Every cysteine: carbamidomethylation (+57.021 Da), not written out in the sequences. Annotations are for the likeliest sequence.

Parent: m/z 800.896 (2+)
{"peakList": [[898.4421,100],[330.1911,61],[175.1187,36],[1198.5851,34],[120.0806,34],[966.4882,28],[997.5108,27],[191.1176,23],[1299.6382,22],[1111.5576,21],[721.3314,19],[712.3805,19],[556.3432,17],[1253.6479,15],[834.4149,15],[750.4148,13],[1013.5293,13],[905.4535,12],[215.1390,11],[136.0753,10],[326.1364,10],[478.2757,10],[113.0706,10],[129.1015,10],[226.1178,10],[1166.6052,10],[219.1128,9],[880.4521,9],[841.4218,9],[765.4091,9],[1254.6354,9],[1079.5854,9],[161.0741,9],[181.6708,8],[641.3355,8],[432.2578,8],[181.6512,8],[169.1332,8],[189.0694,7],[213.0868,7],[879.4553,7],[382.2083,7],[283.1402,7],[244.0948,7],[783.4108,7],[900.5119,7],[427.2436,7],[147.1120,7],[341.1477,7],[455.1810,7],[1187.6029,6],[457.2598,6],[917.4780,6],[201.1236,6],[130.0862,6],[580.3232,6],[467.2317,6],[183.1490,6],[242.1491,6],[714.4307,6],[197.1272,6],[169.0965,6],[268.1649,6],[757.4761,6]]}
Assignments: y(8) at 898.4421; y(1) at 175.1187; y(11) at 1198.5851; Imm-F at 120.0806; y(9) at 997.5108; y(12) at 1299.6382; y(10) at 1111.5576; y(6) at 712.3805; internal-LT at 215.1390; Imm-Y at 136.0753; y(4) at 478.2757; y(7) at 841.4218; a(2) at 161.0741; y(5) at 641.3355; b(2) at 189.0694; internal-YGFV at 467.2317; internal-LT-H2O at 197.1272
Best candidate: GMLTSNVGEAYGFVR, 0.99
Molecular formula: C70H109N19O22S; Monoisotopic mass: 1599.7715 Da; Matched intensity: 43%; Protein match: Uncharacterized GMC-type oxidoreductase Rv1279 (Rv1279, P9WMV5); Residues: 328-342; Protein's organism: Mycobacterium tuberculosis; Neutral mass: 1599.777 Da; Order not shown by the fragments: G1-M2, G12-V14

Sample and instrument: The analysed material came from Mycobacterium tuberculosis H37Rv. Digested with trypsin. MS instrument: Orbitrap Eclipse.